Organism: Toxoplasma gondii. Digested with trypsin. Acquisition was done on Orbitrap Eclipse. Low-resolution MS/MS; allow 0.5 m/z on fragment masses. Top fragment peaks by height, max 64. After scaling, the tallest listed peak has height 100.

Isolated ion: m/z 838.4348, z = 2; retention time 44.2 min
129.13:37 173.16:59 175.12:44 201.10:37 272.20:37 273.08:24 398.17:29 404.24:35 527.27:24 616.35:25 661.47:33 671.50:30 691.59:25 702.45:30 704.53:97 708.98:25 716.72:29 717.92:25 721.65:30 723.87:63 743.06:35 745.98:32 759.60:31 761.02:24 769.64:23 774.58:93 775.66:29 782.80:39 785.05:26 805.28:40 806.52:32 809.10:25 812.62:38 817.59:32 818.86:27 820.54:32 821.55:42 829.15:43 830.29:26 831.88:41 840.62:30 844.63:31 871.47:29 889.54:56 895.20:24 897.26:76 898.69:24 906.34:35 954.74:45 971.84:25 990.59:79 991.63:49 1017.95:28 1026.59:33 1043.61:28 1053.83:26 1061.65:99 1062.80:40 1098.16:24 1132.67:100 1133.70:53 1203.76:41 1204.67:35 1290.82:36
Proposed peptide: TVANSAAATDSALVASAR (99%)
Molecular formula: C68H118N22O27; Monoisotopic mass: 1674.8537 Da; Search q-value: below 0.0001; Protein match: GPI inositol-deacylase (TGME49_310350, S8G3I4); Species: Toxoplasma gondii; Precursor neutral mass: 1674.855 Da
Fragment matches: {"y(1) +R": 175.12, "y(4) +ASA": 404.24, "y(6) +LV": 616.35, "y(8) +SA": 774.58, "y(9) +D": 889.54, "y(10) +T": 990.59, "y(11) +A": 1061.65, "y(12) +A": 1132.67, "y(13) +A": 1203.76, "y(14) +S": 1290.82, "b(2) +TV": 201.10, "b(3) +A": 272.20, "y(9)-H2O": 871.47, "b(6)-NH3": 527.27, "a(2)": 173.16, "y(11)-H2O or b(12)-NH3": 1043.61, "y(8) iso1": 775.66, "y(10) iso1": 991.63, "y(11) iso1": 1062.80, "y(12) iso1": 1133.70, "y(13) iso1": 1204.67}